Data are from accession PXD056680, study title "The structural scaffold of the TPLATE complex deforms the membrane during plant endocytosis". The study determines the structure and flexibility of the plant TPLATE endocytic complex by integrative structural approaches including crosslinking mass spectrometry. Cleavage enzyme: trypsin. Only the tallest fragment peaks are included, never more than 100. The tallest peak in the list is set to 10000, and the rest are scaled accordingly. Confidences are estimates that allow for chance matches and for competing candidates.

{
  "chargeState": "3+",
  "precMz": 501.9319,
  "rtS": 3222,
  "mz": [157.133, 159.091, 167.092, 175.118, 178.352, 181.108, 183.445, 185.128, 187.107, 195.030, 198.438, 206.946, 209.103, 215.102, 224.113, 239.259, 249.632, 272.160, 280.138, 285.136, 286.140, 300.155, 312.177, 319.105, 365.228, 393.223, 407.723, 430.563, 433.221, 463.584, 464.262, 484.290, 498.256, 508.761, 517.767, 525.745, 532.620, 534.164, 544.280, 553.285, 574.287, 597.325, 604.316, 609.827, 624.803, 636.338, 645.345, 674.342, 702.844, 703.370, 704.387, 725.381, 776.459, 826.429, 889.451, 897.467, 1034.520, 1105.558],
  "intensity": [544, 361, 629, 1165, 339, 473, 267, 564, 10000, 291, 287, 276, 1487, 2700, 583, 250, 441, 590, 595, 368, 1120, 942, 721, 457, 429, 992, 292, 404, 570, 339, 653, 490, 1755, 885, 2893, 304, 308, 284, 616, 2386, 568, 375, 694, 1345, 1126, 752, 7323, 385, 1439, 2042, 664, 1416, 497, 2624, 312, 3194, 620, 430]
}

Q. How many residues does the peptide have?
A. Peptide length = 14 residues.

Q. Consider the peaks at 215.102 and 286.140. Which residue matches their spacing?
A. That is a gap of 71.038, so it matches alanine (A) (residue mass 71.037).

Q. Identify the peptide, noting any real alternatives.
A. DVAIAHATGAVWHR
P(correct): 99%

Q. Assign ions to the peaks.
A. {"157.133": "AI-CO internal", "159.091": "imm(W)", "175.118": "y1", "181.108": "AH-CO internal", "185.128": "AI internal", "187.107": "a2", "209.103": "AH internal", "215.102": "b2", "249.632": "y3++", "280.138": "AHA internal", "286.140": "b3", "312.177": "y2", "393.223": "AIAH internal", "430.563": "y12+++", "498.256": "y3", "508.761": "y9-H2O++", "517.767": "y9++", "544.280": "y10-H2O++", "553.285": "y10++", "597.325": "y4", "609.827": "y11++", "636.338": "y12-H2O++", "645.345": "y12++", "725.381": "y6", "826.429": "y7", "889.451": "b10-H2O", "897.467": "y8", "1034.520": "y9", "1105.558": "y10"}